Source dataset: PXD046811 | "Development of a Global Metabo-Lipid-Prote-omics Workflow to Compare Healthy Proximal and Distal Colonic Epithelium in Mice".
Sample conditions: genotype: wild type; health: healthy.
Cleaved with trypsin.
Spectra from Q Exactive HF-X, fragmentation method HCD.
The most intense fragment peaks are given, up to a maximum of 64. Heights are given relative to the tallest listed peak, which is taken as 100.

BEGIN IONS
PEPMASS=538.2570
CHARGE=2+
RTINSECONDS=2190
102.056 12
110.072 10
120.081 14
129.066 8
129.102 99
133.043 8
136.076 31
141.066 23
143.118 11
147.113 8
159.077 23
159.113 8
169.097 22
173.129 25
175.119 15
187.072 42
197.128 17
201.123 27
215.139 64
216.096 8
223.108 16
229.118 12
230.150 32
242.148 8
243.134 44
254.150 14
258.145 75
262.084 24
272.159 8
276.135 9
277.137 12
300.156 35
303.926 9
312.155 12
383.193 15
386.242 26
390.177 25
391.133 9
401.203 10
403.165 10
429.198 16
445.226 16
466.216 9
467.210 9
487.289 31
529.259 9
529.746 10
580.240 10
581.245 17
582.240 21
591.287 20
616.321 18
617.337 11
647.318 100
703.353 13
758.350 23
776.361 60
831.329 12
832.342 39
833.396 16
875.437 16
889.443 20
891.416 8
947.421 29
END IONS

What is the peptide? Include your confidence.
ADLEC(+57.02)TKPAA (99%)

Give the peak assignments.
y3 +PAA (258.145), y4 +K (386.242), y5 +T (487.289), y6 +C(+57.02) (647.318), y7 +E (776.361), y8 +L (889.443), y8²⁺ (445.226), b2 +AD (187.072), b3 +L (300.156), b4 +E (429.198), y7-H2O (758.350), a2 (159.077), a3 (272.159), a4 (401.203), precursor-NH3²⁺ (529.746), internal LEC(+57.02) (403.165), imm. E (102.056), imm. C(cam) (133.043)

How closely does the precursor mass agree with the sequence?
The computed m/z is 538.2581; the error is therefore -2.0 ppm.

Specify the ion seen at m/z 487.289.
Assignment for m/z 487.289: y5, i.e. the last 5 residues (TKPAA), charge 1+.